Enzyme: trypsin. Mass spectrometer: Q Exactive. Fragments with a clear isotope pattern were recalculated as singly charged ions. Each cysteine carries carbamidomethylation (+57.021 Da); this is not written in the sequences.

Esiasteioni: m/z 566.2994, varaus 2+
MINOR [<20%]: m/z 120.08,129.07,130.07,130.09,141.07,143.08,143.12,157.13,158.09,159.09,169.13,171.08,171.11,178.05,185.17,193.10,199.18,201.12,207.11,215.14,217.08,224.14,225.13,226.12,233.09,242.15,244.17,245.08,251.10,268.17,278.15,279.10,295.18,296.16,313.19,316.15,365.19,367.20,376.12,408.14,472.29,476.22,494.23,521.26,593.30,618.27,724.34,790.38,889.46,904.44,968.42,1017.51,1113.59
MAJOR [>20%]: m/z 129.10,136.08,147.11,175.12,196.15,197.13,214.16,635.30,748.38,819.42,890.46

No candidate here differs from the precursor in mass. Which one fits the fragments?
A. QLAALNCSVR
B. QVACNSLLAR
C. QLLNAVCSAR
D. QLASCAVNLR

A, QLAALNCSVR.

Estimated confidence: very high
Assigned peaks: 175.12 is y1; 521.26 is y4; 635.30 is y5; 748.38 is y6; 819.42 is y7; 890.46 is y8; 242.15 is b2; 313.19 is b3; 158.09 is y1-NH3; 618.27 is y5-NH3; 224.14 is b2-H2O; 225.13 is b2-NH3; 295.18 is b3-H2O; 296.16 is b3-NH3; 367.20 is b4-NH3; 214.16 is a2